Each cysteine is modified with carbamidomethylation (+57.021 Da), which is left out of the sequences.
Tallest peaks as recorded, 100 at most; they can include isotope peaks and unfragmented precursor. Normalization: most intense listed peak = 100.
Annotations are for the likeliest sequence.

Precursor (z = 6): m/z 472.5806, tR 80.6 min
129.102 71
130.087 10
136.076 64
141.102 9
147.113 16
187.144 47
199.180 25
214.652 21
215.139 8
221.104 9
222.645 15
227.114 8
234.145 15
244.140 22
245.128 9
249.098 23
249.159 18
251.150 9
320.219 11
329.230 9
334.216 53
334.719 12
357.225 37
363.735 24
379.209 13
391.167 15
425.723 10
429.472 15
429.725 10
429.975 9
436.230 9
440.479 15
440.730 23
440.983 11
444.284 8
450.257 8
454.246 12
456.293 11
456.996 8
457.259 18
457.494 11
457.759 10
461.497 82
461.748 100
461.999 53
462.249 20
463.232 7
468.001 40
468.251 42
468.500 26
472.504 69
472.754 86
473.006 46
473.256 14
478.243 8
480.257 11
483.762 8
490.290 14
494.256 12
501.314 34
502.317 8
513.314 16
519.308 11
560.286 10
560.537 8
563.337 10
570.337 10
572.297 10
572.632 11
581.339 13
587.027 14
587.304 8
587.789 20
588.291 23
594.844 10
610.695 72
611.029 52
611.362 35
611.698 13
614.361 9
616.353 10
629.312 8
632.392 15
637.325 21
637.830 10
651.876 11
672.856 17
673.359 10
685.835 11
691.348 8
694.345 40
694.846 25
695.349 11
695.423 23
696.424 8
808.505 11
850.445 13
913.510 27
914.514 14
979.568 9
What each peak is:
  129.102 y1-H2O
  187.144 a2
  672.856 y12 2+
  147.113 y1
  222.645 y4 2+
  234.145 y2
  850.445 y8
  581.339 y5
  494.256 y9 2+
  480.257 b4
  673.359 y12 2+ 13C
  130.087 y1-NH3
  425.723 y8 2+
  215.139 b2
  444.284 y4
  463.232 b4-NH3
Best hit: TLQHLPASVCEHLPFLHGPDHPLSK, 90%
PTMs: only the fixed ones
Formula: C128H196N36O35S
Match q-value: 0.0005
Organism: Trichoplusia ni
Residues the ladder does not order: T1-L2, Q3-H4, L5-L13, P14-L16, G18-D20, P22-L23

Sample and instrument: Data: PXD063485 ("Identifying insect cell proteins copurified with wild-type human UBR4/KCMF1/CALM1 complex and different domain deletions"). Biological source: Trichoplusia ni. Conditions of this sample: strain: High Five cells; material: purified recombinant human UBR4/KCMF1/CALM1 complex with copurified insect proteins; extract: HisTrap affinity and size-exclusion purification. Proteins were cut into peptides with trypsin. Run on Orbitrap Exploris 480, fragmented with HCD.